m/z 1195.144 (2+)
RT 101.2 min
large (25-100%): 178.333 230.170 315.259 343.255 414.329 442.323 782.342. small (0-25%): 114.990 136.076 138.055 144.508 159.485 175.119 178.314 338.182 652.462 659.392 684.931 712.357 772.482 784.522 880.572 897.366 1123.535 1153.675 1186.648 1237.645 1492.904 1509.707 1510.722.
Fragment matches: [(175.119, "y1 +R"), (338.182, "y2 +Y"), (782.342, "y7"), (897.366, "y8 +D"), (1123.535, "y10 +II"), (1509.707, "y14"), (343.255, "b1 +(+229.16)-L"), (442.323, "b2 +V"), (652.462, "b4 +PL"), (880.572, "b6 +LD"), (1153.675, "b9 +TGD"), (1492.904, "b12 +III"), (315.259, "a1"), (414.329, "a2"), (136.076, "immonium Y"), (230.170, "intact tag")]
Likeliest peptide: (+229.16)-LVPLLDTGDIIIDGGNSEYR
Confidence: 99%
Modified residues: a TMT 6/10/11-plex tag on the N-terminus | Theoretical neutral mass: 2388.2739 Da | Intensity explained: 70% | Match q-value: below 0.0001 | Protein: 6-phosphogluconate dehydrogenase, decarboxylating (PGD, P52209) | Taxon: Homo sapiens | Neutral mass: 2388.273 Da

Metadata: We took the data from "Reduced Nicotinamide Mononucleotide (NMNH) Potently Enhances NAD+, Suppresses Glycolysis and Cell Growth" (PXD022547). The sample was obtained from Homo sapiens. The sample: material: cultured cells. The proteins had been digested by trypsin. The measurements used Orbitrap Fusion Lumos as the mass spectrometer and HCD for fragmentation.